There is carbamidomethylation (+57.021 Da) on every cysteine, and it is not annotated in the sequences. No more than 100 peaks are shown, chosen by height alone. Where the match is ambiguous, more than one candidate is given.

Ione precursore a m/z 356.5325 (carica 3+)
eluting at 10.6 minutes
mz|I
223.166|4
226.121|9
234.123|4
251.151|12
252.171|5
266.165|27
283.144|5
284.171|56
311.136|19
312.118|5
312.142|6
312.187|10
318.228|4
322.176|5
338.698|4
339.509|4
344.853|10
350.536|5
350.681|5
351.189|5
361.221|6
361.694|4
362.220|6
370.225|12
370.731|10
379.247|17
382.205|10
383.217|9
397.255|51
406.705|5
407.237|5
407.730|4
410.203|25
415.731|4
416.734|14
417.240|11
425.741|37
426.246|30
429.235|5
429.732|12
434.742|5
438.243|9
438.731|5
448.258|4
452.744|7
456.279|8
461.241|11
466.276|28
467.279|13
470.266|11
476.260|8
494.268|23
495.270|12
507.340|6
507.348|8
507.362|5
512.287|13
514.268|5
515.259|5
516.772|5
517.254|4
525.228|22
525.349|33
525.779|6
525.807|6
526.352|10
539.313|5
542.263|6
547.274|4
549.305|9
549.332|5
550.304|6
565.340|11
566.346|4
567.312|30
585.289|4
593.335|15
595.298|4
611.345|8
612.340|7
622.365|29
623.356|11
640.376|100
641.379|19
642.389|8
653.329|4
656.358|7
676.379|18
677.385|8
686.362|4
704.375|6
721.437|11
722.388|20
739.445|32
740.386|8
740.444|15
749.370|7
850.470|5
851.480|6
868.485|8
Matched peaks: 284.17 -> y2+ | 397.26 -> y3+ | 525.35 -> y4+ | 640.38 -> y5+ | 739.45 -> y6+ | 370.23 -> y6++ | 868.49 -> y7+ | 470.27 -> y8++ | 461.24 -> b8++ | 379.25 -> y3-H2O+ | 507.34 -> y4-H2O+ | 622.37 -> y5-H2O+ | 721.44 -> y6-H2O+ | 361.22 -> y6-H2O++ | 850.47 -> y7-H2O+ | 425.74 -> y7-H2O++ | 311.14 -> b3-H2O+ | 312.12 -> b3-NH3+ | 410.20 -> b4-H2O+ | 525.23 -> b5-H2O+ | 653.33 -> b6-H2O+ | 251.15 -> internal LH | 456.28 -> internal VDKL | 494.27 -> internal DKLH | 312.14 -> b3-H2O+ M+1 | 426.25 -> y7-H2O++ M+1 | 495.27 -> internal DKLH M+1 | 526.35 -> y4+ M+1 | 641.38 -> y5+ M+1 | 740.44 -> y6+ M+1
Match: QAEVDKLHK
How sure: confident
Modifications: none
Calculated mass: 1066.5771 Da
Mass error: -1.3 ppm
Matched intensity: 53%
Backbone bonds with an ion: 8 of 8
From protein: Ribonuclease Y (rny, A0A444VW74)
Position in protein: 129-137
Order not fixed by the main ion series: none

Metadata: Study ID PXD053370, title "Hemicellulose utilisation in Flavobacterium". The analysed material came from Flavobacterium sp. F52. The sample was digested using trypsin. Analysis was carried out on Orbitrap Fusion.